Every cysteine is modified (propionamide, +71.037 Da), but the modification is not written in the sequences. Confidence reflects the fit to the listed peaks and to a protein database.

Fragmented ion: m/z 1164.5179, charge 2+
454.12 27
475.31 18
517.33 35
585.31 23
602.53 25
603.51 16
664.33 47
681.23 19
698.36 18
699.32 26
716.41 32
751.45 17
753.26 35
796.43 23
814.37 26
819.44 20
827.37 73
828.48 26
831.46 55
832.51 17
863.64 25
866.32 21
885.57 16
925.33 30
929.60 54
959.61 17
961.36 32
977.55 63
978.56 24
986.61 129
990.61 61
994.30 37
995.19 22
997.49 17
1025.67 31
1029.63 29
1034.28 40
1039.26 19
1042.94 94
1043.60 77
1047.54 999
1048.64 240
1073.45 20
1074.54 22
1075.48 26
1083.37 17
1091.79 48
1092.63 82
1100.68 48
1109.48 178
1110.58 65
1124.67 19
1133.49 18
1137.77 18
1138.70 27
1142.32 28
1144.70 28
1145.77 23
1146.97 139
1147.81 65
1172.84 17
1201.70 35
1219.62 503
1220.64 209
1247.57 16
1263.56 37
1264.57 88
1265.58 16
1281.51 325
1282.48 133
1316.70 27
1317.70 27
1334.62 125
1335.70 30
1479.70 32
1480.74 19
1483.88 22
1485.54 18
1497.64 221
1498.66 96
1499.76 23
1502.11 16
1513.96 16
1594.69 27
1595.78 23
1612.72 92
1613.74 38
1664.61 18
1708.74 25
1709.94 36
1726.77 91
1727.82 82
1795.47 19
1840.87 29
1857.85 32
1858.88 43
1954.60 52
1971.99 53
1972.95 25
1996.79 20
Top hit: SGVLNMNDYDGN[+0.9840]GYYFNAGKK (prob. 99%)
PTMs: deamidation on N12
Chemical formula: C102H146N26O35S
Theoretical neutral mass: 2327.0165 Da
Cleavages seen: 15 of 20
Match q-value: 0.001
Precursor neutral mass: 2327.021 Da
Order taken from the database: S1-G2, G11-N12, N17-A18, G19-K21
Peak annotations:
517.33 → y5
664.33 → y6
827.37 → y7
990.61 → y8
1047.54 → y9
1219.62 → y11
1334.62 → y12
1497.64 → y13
1612.72 → y14
1726.77 → y15
1857.85 → y16
929.60 → y16++
986.61 → y17++
1042.94 → y18++
1092.63 → y19++
716.41 → b7
831.46 → b8
994.30 → b9
1109.48 → b10
1281.51 → b12
1996.79 → b18
1029.63 → y9-H2O
1316.70 → y12-H2O
1479.70 → y13-H2O
1594.69 → y14-H2O
1708.74 → y15-H2O
1840.87 → y16-NH3
454.12 → b5-NH3
585.31 → b6-NH3
698.36 → b7-H2O
699.32 → b7-NH3
814.37 → b8-NH3
1263.56 → b12-H2O
1264.57 → b12-NH3
828.48 → y7 isotope
832.51 → b8 isotope
995.19 → b9 isotope
1048.64 → y9 isotope
1110.58 → b10 isotope
1220.64 → y11 isotope
1265.58 → b12-NH3 isotope
1282.48 → b12 isotope
1317.70 → y12-H2O isotope
1335.70 → y12 isotope
1498.66 → y13 isotope
1613.74 → y14 isotope
1727.82 → y15 isotope
1858.88 → y16 isotope

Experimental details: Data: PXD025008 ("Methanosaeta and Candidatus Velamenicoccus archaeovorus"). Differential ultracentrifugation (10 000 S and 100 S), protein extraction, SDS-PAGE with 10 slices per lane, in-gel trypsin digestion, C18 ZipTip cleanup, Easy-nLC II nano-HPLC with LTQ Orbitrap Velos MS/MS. Conditions of this sample: run type: fraction series; organism: Methanosaeta and Candidatus Velamenicoccus archaeovorus (enrichment culture); material: cells; medium: methanogenic medium with limonene as carbon source; extract: 10 000 S pellet (10kS cells); fraction: gel slice 10. Digested with trypsin. Precursors were fragmented using CID; instrument: LTQ Orbitrap Velos. Fragment masses are of low resolution, good to about 0.5 m/z.